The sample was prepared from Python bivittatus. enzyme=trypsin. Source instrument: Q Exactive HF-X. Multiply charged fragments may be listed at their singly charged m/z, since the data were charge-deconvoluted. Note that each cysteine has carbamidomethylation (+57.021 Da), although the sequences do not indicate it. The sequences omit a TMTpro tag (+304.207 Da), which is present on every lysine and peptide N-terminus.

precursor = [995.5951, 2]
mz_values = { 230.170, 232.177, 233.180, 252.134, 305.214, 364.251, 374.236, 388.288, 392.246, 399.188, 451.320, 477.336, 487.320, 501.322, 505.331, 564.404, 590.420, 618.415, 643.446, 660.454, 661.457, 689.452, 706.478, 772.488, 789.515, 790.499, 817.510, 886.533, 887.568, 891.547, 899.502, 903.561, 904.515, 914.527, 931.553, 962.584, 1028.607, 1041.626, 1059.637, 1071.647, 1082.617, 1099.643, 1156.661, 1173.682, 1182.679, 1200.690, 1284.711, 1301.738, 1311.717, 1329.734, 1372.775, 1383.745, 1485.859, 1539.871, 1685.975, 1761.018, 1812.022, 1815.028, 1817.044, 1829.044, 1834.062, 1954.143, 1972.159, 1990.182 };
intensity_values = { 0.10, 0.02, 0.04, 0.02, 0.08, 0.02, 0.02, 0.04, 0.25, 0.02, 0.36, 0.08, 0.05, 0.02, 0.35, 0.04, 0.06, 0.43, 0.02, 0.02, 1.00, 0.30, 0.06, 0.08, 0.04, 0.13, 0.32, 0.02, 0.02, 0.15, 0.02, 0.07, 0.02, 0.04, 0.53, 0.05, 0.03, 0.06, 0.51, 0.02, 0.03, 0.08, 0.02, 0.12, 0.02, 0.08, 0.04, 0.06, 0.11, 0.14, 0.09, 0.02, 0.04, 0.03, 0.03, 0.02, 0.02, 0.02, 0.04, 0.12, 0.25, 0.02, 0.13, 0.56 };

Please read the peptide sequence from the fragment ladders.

The precursor at m/z 995.5951 with charge 2+ has a neutral mass of 1989.176 Da.

Take water plus a proton (19.018) as the start and read the y series from the C-terminus:
y1 451.320: +432.302 = K(+304.21)
y2 564.404: +113.084 = L/I
y3 661.457: +97.053 = P
y4 790.499: +129.042 = E
y5 891.547: +101.048 = T
y6 962.584: +71.037 = A
y7 1059.637: +97.053 = P
y8 1173.682: +114.045 = N
y9 1301.738: +128.056 = Q
y10 1372.775: +71.037 = A
y11 1485.859: +113.084 = L/I
Step from the last y ion to MH+: 504.32 = possibly L/I + S, or T + V, after taking off the terminal +304.21

With a proton (1.007) as the starting point, the b ladder from the N-terminus reads:
b1 392.246: +391.239 = S with the terminal +304.21
b2 505.331: +113.085 = L/I
b3 618.415: +113.084 = L/I
b4 689.452: +71.037 = A
b5 817.510: +128.058 = Q
b6 931.553: +114.043 = N
b7 1028.607: +97.054 = P
b8 1099.643: +71.036 = A
b9 1200.690: +101.047 = T
b10 1329.734: +129.044 = E
b12 1539.871: +210.137 = possibly L/I + P
How far from the last b ion to MH+ minus water? 432.30 = K(+304.21)

Peptide: SIIAQNPATEPLK | calculated mass: 1989.176 Da. Telling L from I takes more than these masses.

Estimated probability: 99%
Labelled peaks: tag ion = 305.21; a1 = 364.25; b1 = 392.25; int PATE = 399.19; y1 = 451.32; a2 = 477.34; b2-H2O = 487.32; b2 = 505.33; y2 = 564.40; a3 = 590.42; b3 = 618.42; y3-H2O = 643.45; y3 = 661.46; b4 = 689.45; y4-H2O = 772.49; a5 = 789.52; y4 = 790.50; b5 = 817.51; y5 = 891.55; a6 = 903.56; b6-NH3 = 914.53; b6 = 931.55; y6 = 962.58; b7 = 1028.61; y7-H2O = 1041.63; y7 = 1059.64; a8 = 1071.65; b8-NH3 = 1082.62; b8 = 1099.64; y8-NH3 = 1156.66; y8 = 1173.68; b9-H2O = 1182.68; b9 = 1200.69; y9-NH3 = 1284.71; y9 = 1301.74; b10-H2O = 1311.72; b10 = 1329.73; y10 = 1372.78; y11 = 1485.86; b12 = 1539.87; precursor = 1990.18